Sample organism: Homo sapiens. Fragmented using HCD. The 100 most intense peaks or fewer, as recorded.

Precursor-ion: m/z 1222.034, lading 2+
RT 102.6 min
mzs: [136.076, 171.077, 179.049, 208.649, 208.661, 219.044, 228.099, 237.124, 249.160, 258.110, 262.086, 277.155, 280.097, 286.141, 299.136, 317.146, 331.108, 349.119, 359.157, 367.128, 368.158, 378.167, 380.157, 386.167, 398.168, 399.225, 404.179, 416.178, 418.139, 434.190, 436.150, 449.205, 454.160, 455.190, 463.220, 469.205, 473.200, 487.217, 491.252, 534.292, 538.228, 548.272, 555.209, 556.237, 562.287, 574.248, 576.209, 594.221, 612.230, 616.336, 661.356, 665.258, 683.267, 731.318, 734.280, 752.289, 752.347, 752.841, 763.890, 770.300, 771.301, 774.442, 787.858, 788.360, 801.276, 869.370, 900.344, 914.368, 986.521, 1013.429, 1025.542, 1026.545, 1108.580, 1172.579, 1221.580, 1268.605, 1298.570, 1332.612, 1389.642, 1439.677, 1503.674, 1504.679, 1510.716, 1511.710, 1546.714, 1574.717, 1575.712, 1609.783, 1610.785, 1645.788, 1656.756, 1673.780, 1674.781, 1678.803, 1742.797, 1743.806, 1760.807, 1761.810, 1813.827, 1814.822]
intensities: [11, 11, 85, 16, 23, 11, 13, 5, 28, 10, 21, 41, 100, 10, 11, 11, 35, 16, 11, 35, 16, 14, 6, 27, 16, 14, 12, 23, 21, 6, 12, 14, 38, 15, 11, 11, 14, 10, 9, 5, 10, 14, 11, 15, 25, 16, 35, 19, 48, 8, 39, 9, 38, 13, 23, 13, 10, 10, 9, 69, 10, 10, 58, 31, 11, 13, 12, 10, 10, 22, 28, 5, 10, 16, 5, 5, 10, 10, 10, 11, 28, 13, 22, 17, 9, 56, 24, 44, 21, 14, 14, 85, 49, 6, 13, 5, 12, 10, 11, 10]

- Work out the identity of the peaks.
  179.049 (y1), 280.097 (y2), 367.128 (y3), 454.160 (y4), 555.209 (y5), 612.230 (y6), 683.267 (y7), 770.300 (y8), 869.370 (y9), 277.155 (b2), 491.252 (b4), 562.287 (b5), 661.356 (b6), 774.442 (b7), 1025.542 (b9), 1172.579 (b10), 1332.612 (b11), 1389.642 (b12), 1503.674 (b13), 752.347 (b13 2+), 1574.717 (b14), 787.858 (b14 2+), 1673.780 (b15), 1760.807 (b16), 262.086 (y2-H2O), 349.119 (y3-H2O), 436.150 (y4-H2O), 594.221 (y6-H2O), 665.258 (y7-H2O), 752.289 (y8-H2O), 1108.580 (b10-CH4SO), 1268.605 (b11-CH4SO), 1439.677 (b13-CH4SO), 1510.716 (b14-CH4SO), 1609.783 (b15-CH4SO), 1656.756 (b15-NH3), 1742.797 (b16-H2O), 1813.827 (b17-H2O), 249.160 (a2), 534.292 (a5), 1546.714 (a14), 1645.788 (a15), 286.141 (int VDA), 317.146 (int SAGT), 378.167 (int YVD), 399.225 (int DAVI), 449.205 (int YVDA), 136.076 (immonium Y), 771.301 (y8 iso1), 788.360 (b14 2+ iso1), 1026.545 (b9 iso1), 1504.679 (b13 iso1), 1511.710 (b14-CH4SO iso1), 1575.712 (b14 iso1), 1610.785 (b15-CH4SO iso1), 1674.781 (b15 iso1), 1743.806 (b16-H2O iso1), 1761.810 (b16 iso1), 1814.822 (b17-H2O iso1)

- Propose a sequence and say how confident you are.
  IYVDAVINHM(ox)C(cam)GNAVSAGTSSTC(cam) [90%]

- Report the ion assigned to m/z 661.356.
  The ion b6 gives the peak at m/z 661.356; it corresponds to the first 6 residues (IYVDAV), charge 1+.

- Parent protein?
  Pancreatic alpha-amylase (AMY2A, P04746), residues 108 to 130; the same sequence is also encoded elsewhere (other genes: 3).

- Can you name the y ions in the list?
  y1, y2, y3, y4, y5, y6, y7, y8 and y9.

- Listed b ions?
  b2, b4, b5, b6, b7, b9, b10, b11, b12, b13, b14, b15 and b16.